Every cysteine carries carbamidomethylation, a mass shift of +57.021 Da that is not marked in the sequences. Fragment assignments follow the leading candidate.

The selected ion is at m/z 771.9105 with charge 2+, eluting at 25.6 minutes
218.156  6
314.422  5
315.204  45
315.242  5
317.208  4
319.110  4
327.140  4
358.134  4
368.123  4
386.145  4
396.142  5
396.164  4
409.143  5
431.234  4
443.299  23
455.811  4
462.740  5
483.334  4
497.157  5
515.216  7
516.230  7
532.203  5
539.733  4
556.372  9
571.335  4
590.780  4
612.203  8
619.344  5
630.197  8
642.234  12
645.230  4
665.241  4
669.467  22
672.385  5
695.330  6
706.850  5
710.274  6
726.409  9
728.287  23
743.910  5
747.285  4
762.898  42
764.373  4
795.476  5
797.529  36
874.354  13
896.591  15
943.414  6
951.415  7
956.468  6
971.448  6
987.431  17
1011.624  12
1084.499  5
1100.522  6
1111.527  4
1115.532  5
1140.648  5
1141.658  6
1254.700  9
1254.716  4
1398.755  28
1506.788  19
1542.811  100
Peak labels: 315.204 (y3); 443.299 (y4); 556.372 (y5); 669.467 (y6); 797.529 (y7); 896.591 (y8); 1011.624 (y9); 1140.648 (y10); 1254.700 (y11); 1398.755 (y13); 532.203 (b6); 874.354 (b9); 987.431 (b10); 1100.522 (b11); 619.344 (y11-NH3++); 630.197 (b7-NH3); 728.287 (b8-H2O); 762.898 (precursor-H2O++); 1542.811 (precursor); 1141.658 (y10 M+1)
Sequence: GSGSNEDVQILKPAK (99%)
Backbone bonds with an ion: 10 of 14; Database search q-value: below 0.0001; Protein: chymotrypsin (LOC116062384, A0A8C9Z8W1); Residues: 92-106; Observed mass: 1541.806 Da; Order taken from the database: G1-S2, G3-S4, P13-K15

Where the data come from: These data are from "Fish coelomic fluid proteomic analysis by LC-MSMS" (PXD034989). The protease used was trypsin. The mass spectrometer was timsTOF Pro.